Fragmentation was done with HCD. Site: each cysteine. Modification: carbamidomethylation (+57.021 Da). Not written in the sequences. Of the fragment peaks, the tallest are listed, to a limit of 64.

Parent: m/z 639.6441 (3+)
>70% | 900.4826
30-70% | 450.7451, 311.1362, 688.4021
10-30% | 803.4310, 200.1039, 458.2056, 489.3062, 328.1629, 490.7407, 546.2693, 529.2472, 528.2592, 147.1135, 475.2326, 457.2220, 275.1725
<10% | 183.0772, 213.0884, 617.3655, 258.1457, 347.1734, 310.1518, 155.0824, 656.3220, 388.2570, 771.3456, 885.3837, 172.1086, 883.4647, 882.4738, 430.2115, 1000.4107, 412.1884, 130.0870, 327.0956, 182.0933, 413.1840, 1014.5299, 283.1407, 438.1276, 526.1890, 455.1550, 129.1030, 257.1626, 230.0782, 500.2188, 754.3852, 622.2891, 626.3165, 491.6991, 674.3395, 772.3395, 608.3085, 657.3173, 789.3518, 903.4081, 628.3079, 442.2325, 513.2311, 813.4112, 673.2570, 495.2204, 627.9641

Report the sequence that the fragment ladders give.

Precursor m/z = 639.6441, charge = 3+, neutral mass = 1915.910 Da.

y series read C-terminus first; origin at water plus a proton (19.018):
y1 147.1135: +128.0957 = K
y2 275.1725: +128.0590 = Q
y3 388.2570: +113.0845 = L/I
y4 489.3062: +101.0492 = T
y5 617.3655: +128.0593 = Q
y6 688.4021: +71.0366 = A
y7 803.4310: +115.0289 = D
y8 900.4826: +97.0516 = P
y9 1014.5299: +114.0473 = N
Taking the last y ion from MH+ leaves 902.39 = a gap (residues unknown)

b fragments, read from the N-terminus, starting with one proton (1.007):
b2 200.1039: +199.0966 = a gap, perhaps A + Q
b3 328.1629: +128.0590 = Q
b4 475.2326: +147.0697 = F
b5 546.2693: +71.0367 = A
b7 789.3518: +243.0825 = a gap, perhaps D + Q, or E + N, or G + W
b8 903.4081: +114.0563 = N

What the steps support is <gap 199.0966>QFA<gap 243.0825>NNPDAQTLQK; they leave the rest open. Any L could be I.

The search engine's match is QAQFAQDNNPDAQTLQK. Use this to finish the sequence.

The gap of 199.0966 is QA, calculated 199.096.
The gap of 243.0825 is QD, calculated 243.086.
Whole peptide: calculated 1915.902 Da, measured 1915.910.

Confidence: 99%
Peak annotations:
y1: 147.1135
y2: 275.1725
y3: 388.2570
y4: 489.3062
y5: 617.3655
y6: 688.4021
y7: 803.4310
y8: 900.4826
y8^2+: 450.7451
y9: 1014.5299
b2: 200.1039
b3: 328.1629
b4: 475.2326
b5: 546.2693
b7: 789.3518
b8: 903.4081
y1-18: 129.1030
y1-17: 130.0870
y2-18: 257.1626
y2-17: 258.1457
y8-18: 882.4738
y8-17: 883.4647
y8-17^2+: 442.2325
b2-18: 182.0933
b2-17: 183.0772
b3-18: 310.1518
b3-17: 311.1362
b4-18: 457.2220
b4-17: 458.2056
b5-18: 528.2592
b5-17: 529.2472
b6-18: 656.3220
b7-18: 771.3456
b8-18: 885.3837
b9-17: 1000.4107
a2: 172.1086
internal-PD: 213.0884
internal-DN: 230.0782
internal-AQF: 347.1734
internal-PDAQT: 513.2311
internal-PDAQTL: 626.3165